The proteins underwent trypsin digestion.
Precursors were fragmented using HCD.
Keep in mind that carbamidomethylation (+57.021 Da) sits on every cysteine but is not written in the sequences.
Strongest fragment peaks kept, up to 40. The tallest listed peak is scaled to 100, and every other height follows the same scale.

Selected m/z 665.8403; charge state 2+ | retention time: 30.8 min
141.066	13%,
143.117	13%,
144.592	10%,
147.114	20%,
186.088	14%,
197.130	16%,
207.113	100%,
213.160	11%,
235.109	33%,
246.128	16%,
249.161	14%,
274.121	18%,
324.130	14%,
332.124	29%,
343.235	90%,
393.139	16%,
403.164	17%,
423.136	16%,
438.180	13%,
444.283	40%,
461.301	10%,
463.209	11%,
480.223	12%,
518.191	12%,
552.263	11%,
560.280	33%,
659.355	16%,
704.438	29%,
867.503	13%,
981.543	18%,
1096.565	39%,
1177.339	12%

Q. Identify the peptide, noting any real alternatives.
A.
* AYDNYFITPVK, probability 0.99

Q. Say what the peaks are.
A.
* 147.114 = y1
* 197.130 = internal PV
* 207.113 = a2
* 235.109 = b2
* 332.124 = b3-H2O
* 343.235 = y3
* 393.139 = internal YDN
* 444.283 = y4
* 704.438 = y6
* 867.503 = y7
* 981.543 = y8
* 1096.565 = y9

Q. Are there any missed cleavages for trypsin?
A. No site was missed.